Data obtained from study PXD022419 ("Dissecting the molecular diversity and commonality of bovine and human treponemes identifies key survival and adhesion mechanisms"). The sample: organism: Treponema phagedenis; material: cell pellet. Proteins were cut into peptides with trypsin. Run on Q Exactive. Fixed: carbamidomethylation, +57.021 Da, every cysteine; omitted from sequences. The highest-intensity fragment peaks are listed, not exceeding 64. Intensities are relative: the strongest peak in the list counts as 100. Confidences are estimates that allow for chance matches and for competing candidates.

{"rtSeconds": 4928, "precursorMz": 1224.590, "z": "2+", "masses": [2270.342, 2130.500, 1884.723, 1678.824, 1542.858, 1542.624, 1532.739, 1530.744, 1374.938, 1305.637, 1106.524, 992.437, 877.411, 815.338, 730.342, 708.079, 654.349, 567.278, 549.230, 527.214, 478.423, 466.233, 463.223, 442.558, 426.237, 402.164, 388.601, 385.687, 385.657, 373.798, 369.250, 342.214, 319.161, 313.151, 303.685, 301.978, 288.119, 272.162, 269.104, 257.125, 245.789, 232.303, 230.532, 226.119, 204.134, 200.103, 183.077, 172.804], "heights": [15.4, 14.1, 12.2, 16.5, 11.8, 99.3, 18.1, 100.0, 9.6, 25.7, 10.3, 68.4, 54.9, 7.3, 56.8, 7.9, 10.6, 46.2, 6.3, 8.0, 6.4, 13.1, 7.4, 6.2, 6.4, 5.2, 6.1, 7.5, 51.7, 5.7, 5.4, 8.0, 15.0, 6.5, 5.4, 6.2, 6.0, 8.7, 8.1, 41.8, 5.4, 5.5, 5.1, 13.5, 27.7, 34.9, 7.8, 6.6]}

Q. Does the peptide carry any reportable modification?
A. Nope.

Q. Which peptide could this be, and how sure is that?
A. AQGITGENFPQSLIDFYTFDGK
Probability: 99%

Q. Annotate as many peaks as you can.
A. 183.077: b2-NH3+, 200.103: b2+, 204.134: y2+, 226.119: internal-PQ, 257.125: b3+, 272.162: internal-GIT, 288.119: internal-TGE, 313.151: internal-PQS, 319.161: y3+, 402.164: internal-TGEN, 426.237: internal-PQSL, 466.233: y4+, 527.214: internal-DFYT, 567.278: y5+, 654.349: internal-PQSLID, 730.342: y6+, 877.411: y7+, 992.437: y8+, 1305.637: y11+, 1530.744: y13+

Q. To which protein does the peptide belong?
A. ABC transporter, solute-binding protein (FUT82_11165, A0A0B7GQD9, Treponema phagedenis), residues 138 to 159.

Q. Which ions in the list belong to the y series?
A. y2, y3, y4, y5, y6, y7, y8, y11 and y13.

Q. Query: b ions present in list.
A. b2 and b3.

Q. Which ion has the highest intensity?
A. Ion: y13+. m/z: 1530.744. Corresponds to the last 13 residues (PQSLIDFYTFDGK), charge 1+.